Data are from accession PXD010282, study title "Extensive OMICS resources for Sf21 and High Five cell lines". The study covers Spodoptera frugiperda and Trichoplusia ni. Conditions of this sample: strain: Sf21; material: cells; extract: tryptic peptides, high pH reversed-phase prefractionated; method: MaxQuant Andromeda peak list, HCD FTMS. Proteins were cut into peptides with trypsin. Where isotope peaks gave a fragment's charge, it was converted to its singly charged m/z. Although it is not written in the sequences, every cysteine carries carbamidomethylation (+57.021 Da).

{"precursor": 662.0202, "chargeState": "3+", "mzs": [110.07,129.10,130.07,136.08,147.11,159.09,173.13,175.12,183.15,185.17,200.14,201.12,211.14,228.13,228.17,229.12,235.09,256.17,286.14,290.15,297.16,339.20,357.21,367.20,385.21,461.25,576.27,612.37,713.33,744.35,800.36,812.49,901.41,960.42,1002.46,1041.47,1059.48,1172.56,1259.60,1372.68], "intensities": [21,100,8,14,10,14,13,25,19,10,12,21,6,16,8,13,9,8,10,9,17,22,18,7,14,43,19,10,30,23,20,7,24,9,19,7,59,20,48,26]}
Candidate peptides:
  KVEVGVISLGTTSHDGTQR, probability 99%
Mods: none
Calculated mass: 1983.0385 Da
Bond coverage: 13 of 18
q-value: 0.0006
Explained peaks:
| m/z | ion |
|---|---|
| 175.12 | y1 |
| 461.25 | y4 |
| 576.27 | y5 |
| 713.33 | y6 |
| 800.36 | y7 |
| 901.41 | y8 |
| 1002.46 | y9 |
| 1059.48 | y10 |
| 1172.56 | y11 |
| 1259.60 | y12 |
| 1372.68 | y13 |
| 228.17 | b2 |
| 357.21 | b3 |
| 612.37 | b6 |
| 812.49 | b8 |
| 1041.47 | y10-H2O |
| 211.14 | b2-NH3 |
| 339.20 | b3-H2O |
| 173.13 | int(IS-CO) |
| 201.12 | int(IS) |
| 229.12 | int(VE) |
| 256.17 | int(VGV) |
| 286.14 | int(EVG) |
| 385.21 | int(VEVG) |
| 110.07 | imm H |